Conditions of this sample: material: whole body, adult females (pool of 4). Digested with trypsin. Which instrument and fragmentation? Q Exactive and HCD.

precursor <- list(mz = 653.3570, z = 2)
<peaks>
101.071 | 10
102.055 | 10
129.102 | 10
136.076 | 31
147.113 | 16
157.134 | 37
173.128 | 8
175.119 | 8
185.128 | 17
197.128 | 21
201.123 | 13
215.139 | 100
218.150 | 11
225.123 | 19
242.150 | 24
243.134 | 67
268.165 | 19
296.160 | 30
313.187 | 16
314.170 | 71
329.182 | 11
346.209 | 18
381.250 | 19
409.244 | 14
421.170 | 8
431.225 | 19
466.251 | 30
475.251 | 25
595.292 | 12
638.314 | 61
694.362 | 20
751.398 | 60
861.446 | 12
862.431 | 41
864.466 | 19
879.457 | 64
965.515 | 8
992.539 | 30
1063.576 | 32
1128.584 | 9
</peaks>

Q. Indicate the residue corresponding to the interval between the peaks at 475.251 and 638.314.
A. The gap amounts to 163.063; the matching residue is tyrosine (Y) at residue mass 163.063.

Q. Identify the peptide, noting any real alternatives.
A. ELAIQIYEQAK (99%)

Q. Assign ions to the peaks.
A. {"imm Q": 101.071, "a1": 102.055, "y1-H2O": 129.102, "imm Y": 136.076, "y1": 147.113, "LA-CO internal": 157.134, "LA internal": 185.128, "y2-NH3": 201.123, "a2": 215.139, "y2": 218.150, "b2-H2O": 225.123, "IQ internal": 242.150, "b2": 243.134, "b3-H2O": 296.160, "AIQ internal": 313.187, "b3": 314.170, "y3-NH3": 329.182, "y3": 346.209, "b4-H2O": 409.244, "YEQ internal": 421.170, "y7-H2O(2+)": 431.225, "y4": 475.251, "y5": 638.314, "y6": 751.398, "y7-H2O": 861.446, "y7-NH3": 862.431, "y7": 879.457, "y8": 992.539, "y9": 1063.576}